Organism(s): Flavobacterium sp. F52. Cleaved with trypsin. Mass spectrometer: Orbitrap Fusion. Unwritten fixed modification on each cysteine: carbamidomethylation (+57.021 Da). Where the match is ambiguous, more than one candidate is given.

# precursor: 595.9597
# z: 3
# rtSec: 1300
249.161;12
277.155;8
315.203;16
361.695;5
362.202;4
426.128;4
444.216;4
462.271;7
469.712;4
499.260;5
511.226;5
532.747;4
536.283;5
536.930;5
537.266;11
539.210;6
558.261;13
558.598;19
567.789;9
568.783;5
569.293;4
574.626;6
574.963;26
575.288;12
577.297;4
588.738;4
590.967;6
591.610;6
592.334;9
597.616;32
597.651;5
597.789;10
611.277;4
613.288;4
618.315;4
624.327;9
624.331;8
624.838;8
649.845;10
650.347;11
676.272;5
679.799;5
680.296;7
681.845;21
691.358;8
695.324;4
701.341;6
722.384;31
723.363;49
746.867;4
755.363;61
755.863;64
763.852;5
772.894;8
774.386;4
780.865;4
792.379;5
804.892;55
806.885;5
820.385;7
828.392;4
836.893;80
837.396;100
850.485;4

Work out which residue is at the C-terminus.
It is lysine (K).

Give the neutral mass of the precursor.
The neutral mass is 1784.857 Da, from (m/z − 1.00728) × 3.

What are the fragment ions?
y3: 315.203
y4: 462.271
y6: 722.384
y6 2+: 361.695
y7: 850.485
y8 2+: 499.260
y9 2+: 567.789
y10 2+: 624.331
y11 2+: 681.845
y12 2+: 755.363
y13 2+: 836.893
y13 3+: 558.261
b2: 277.155
b4: 539.210
b8 2+: 532.747
b13 2+: 820.385
y10-CH4SO 2+: 592.334
y11-CH4SO 2+: 649.845
y12-CH4SO 2+: 723.363
y13-CH4SO 2+: 804.892
a2: 249.161
prec-CH4SO 3+: 574.626
int. YM[Oxidation]D: 426.128
int. KPYF: 536.283
y13 3+ iso1: 558.598
y10 2+ iso1: 624.838
y11-CH4SO 2+ iso1: 650.347
y12 2+ iso1: 755.863
y13 2+ iso1: 837.396

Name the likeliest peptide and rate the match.
IYM[Oxidation]DIHM[Oxidation]KPYFPAK
Est. probability: 99%
Close rivals: -